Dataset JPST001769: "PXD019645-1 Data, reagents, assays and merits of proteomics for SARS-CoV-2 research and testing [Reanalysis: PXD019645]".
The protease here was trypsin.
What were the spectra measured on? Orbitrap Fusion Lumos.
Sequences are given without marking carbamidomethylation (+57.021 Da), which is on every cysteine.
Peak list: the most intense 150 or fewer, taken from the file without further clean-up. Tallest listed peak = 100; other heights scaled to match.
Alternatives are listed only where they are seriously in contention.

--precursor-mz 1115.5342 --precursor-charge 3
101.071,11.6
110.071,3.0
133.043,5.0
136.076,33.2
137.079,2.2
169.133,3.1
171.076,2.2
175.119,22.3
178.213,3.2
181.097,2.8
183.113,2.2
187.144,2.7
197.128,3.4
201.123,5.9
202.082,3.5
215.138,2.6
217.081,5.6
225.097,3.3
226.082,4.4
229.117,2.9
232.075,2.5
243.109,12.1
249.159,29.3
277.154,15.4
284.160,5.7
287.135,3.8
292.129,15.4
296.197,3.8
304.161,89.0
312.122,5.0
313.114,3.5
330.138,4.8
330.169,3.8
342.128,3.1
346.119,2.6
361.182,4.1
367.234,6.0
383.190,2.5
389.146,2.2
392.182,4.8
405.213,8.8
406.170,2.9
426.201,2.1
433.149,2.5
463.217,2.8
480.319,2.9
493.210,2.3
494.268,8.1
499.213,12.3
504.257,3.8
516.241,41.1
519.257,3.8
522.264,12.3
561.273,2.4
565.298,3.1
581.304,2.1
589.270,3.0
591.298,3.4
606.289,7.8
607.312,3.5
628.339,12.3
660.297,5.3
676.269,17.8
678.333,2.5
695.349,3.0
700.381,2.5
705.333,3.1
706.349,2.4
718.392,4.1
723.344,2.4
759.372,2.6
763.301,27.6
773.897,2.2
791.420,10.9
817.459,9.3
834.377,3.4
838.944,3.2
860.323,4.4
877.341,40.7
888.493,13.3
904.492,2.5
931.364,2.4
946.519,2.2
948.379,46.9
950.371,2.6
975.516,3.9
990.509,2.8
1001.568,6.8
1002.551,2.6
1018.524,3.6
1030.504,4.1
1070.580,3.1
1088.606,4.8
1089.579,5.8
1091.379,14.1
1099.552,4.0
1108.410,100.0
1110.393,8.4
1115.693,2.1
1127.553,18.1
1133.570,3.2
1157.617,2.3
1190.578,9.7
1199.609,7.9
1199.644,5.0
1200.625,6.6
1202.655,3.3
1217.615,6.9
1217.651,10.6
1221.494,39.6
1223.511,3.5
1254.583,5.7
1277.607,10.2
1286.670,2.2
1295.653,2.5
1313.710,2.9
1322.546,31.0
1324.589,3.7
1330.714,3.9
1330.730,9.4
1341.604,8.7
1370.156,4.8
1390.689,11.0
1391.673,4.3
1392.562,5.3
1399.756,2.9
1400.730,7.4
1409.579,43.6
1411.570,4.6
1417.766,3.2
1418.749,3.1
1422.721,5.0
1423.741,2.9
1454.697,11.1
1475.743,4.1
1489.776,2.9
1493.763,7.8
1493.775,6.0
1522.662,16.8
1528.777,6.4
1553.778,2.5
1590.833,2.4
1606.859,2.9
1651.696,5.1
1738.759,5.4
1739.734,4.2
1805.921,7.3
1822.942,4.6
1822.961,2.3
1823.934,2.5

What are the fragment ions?
175.119 [y1 +R]; 304.161 [y2 +E]; 516.241 [y4 +PD]; 676.269 [y5 +C]; 763.301 [y6 +S]; 877.341 [y7 +N]; 948.379 [y8 +A]; 1108.410 [y9 +C]; 1221.494 [y10 +L]; 1322.546 [y11 +T]; 1409.579 [y12 +S]; 1522.662 [y13 +L]; 1651.696 [y14 +E]; 1738.759 [y15 +S]; 1370.156 [y25(2+)]; 277.154 [b2 +LY]; 405.213 [b3 +Q]; 519.257 [b4 +N]; 606.289 [b5 +S]; 1127.553 [b10]; 1422.721 [b13 +PVV]; 1493.775 [b14 +A]; 1606.859 [b15 +L]; 1822.942 [b17 +SE]; 287.135 [y2-NH3]; 499.213 [y4-NH3]; 860.323 [y7-NH3]; 931.364 [y8-NH3]; 1091.379 [y9-NH3]; 1392.562 [y12-NH3]; 589.270 [b5-NH3]; 1475.743 [b14-H2O]; 838.944 [b16-NH3(2+)]; 1805.921 [b17-NH3]; 1190.578 [b22-NH3(2+)]; 1454.697 [b27-H2O(2+)]; 249.159 [a2]; 1099.552 [a10]; 169.133 [PV-CO internal]; 183.113 [LS-H2O internal]; 187.144 [TL-CO internal]; 197.128 [PV internal]; 201.123 [LS internal]; 202.082 [NS internal]; 215.138 [TL internal]; 217.081 [SE internal]; 225.097 [SH internal]; 232.075 [CA internal]; 243.109 [QN internal]; 292.129 [YQ internal]; 296.197 [PVV internal]; 330.138 [QNS internal]; 342.128 [PDE internal]; 346.119 [CAN internal]; 367.234 [PVVA internal]; 406.170 [YQN internal]; 433.149 [CANS internal]; 480.319 [PVVAL internal]; 522.264 [PLSSH internal]; 101.071 [immonium Q]; 110.071 [immonium H]; 133.043 [immonium C(cam)]; 136.076 [immonium Y]; 137.079 [immonium Y 13C]; 1823.934 [b17 13C]

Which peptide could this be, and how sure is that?
LYQNSPLSSHPVVALSELSTLCANSCPDER
Probability correct: 0.99
Lower-ranked matches: none found

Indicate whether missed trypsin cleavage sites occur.
Missed cleavages: none.

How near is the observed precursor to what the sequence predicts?
The expected m/z is 1115.5344, making the error -0.2 ppm.